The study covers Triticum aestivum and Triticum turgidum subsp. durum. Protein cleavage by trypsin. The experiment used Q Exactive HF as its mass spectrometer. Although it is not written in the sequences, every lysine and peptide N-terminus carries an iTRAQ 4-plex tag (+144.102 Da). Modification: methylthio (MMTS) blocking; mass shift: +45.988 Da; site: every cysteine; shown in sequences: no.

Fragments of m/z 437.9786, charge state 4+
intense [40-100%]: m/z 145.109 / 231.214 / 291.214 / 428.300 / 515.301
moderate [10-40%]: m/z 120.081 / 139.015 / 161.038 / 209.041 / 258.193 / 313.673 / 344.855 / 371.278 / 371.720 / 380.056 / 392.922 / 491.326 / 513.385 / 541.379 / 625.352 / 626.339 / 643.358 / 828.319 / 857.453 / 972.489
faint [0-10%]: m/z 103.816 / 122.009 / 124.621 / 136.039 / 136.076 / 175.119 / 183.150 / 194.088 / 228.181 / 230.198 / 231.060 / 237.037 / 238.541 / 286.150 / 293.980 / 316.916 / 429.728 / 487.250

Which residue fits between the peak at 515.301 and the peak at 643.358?
Peak-to-peak difference 128.057; matches glutamine (Q), residue mass 128.059.

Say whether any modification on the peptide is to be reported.
None to report.

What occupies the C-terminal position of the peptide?
Lysine, symbol K.

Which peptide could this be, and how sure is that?
  LLGISCDDVQSHK 99%

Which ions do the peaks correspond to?
145.109 [tag ion], 209.041 [int(SC-CO)], 230.198 [a1], 231.060 [int(DD)], 237.037 [int(SC)], 258.193 [b1], 291.214 [y1], 313.673 [y4-NH3^2], 371.278 [b2], 371.720 [y5^2], 380.056 [int(CDD)], 428.300 [b3], 513.385 [a4], 515.301 [y3], 541.379 [b4], 625.352 [y4-H2O], 626.339 [y4-NH3], 643.358 [y4], 857.453 [y6], 972.489 [y7]

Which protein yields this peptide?
1-Cys peroxiredoxin PER1 (PER1, Q6W8Q2, Triticum aestivum), residues 67 to 79 (other genes whose proteins hold it: 5).

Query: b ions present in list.
b1, b2, b3 and b4.

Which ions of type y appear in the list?
y1, y3, y4, y5, y6 and y7.

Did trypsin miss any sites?
Zero.